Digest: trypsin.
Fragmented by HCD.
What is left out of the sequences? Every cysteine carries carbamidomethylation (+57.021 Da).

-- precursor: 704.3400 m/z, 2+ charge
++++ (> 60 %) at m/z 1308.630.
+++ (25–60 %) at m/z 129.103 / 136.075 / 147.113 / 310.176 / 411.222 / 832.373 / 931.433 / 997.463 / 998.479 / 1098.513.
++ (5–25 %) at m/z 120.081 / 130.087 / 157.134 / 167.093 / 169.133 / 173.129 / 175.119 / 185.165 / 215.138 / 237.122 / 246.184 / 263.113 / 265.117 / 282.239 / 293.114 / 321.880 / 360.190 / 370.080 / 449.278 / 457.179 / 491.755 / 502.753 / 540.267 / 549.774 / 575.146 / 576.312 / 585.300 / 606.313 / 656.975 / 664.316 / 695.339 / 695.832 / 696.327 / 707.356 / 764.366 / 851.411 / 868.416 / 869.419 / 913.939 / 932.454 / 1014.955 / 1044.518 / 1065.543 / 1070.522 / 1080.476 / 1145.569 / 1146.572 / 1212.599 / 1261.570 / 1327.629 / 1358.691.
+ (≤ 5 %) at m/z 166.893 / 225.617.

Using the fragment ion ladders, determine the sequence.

The precursor has m/z 704.3400 and charge 2+, which gives a neutral mass of 1406.665 Da.

y ions read from the C-terminal end; the starting point is water plus a proton (19.018):
y1 147.113: +128.095 = K
y2 310.176: +163.063 = Y
y3 411.222: +101.046 = T
y4 540.267: +129.045 = E
y6 832.373: +292.106 = a gap consistent with E + Y
y7 931.433: +99.060 = V
y8 1044.518: +113.085 = L/I
y9 1145.569: +101.051 = T
y10 1308.630: +163.061 = Y
Spacing between the final y ion and MH+: 99.04 = G with the terminal +42.01

b ladder (N-terminus first), start = proton (1.007):
b ion 576.312: +575.305 = unidentified residues
b ion 868.416: +292.104 = a gap consistent with E + Y
b ion 997.463: +129.047 = E
b ion 1098.513: +101.050 = T
b ion 1261.570: +163.057 = Y
From the end of the b ladder to the whole peptide (MH+, less water): 128.09 = K

These steps get as far as [+42.0106]-GYTLV(292.104 Da)ETYK, leaving the gaps open. Mass does not tell L from I, so L stands for either.

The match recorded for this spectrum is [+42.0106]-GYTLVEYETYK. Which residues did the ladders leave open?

- EY: calculated 292.106, observed 292.104
Its calculated mass is 1406.661 Da, and the precursor gives 1406.665.

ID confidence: 0.99
Fragment matches: y1-H2O at 129.103; y1-NH3 at 130.087; imm. Y at 136.075; y1 at 147.113; int TL at 215.138; int YT-CO at 237.122; int YT at 265.117; int EY at 293.114; y2 at 310.176; y3 at 411.222; y4 at 540.267; b5 at 576.312; precursor-H2O++ at 695.339; precursor-NH3++ at 695.832; y6 at 832.373; b7 at 868.416; b7 isotope at 869.419; y7 at 931.433; b8 at 997.463; y8 at 1044.518; b9-H2O at 1080.476; b9 at 1098.513; y9 at 1145.569; y9 isotope at 1146.572; b10 at 1261.570; y10 at 1308.630